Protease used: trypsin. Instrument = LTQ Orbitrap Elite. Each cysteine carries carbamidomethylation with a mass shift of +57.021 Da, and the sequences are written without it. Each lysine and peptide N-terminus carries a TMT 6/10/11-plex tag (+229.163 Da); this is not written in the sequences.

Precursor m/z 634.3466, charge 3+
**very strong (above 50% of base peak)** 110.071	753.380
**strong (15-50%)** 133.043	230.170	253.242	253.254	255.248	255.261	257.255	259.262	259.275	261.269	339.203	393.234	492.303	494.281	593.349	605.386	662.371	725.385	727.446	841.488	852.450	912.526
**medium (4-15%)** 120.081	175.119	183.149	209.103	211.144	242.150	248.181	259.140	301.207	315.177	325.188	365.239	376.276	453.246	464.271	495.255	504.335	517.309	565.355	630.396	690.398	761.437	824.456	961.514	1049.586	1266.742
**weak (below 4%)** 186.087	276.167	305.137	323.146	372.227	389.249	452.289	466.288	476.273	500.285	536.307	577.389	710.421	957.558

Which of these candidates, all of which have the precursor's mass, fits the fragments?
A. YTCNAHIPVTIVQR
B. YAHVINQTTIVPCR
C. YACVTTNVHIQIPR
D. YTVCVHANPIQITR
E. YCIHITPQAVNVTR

Choose D, YTVCVHANPIQITR.

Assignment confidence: very strong, 99%
Fragment matches:
- y(1)+, 175.119
- y(2)+, 276.167
- y(3)+, 389.249
- y(4)+, 517.309
- y(5)+, 630.396
- y(6)+, 727.446
- y(7)+, 841.488
- y(8)+, 912.526
- y(9)+, 1049.586
- b(1)+, 393.234
- b(2)+, 494.281
- b(3)+, 593.349
- b(4)+, 753.380
- b(5)+, 852.450
- b(6)++, 495.255
- y(2)-NH3+, 259.140
- y(3)-NH3+, 372.227
- y(4)-NH3+, 500.285
- y(6)-NH3+, 710.421
- y(7)-NH3+, 824.456
- b(2)-H2O+, 476.273
- a(1)+, 365.239
- a(2)+, 466.288
- a(3)+, 565.355
- a(4)+, 725.385
- int. PI-CO, 183.149
- int. AN, 186.087
- int. HA, 209.103
- int. PI, 211.144
- int. IQ, 242.150
- int. HAN, 323.146
- int. NPI, 325.188
- int. PIQ, 339.203
- int. PIQI, 452.289
- int. NPIQ, 453.246
- Imm-H, 110.071
- Imm-C(cam), 133.043
- tag ion, 230.170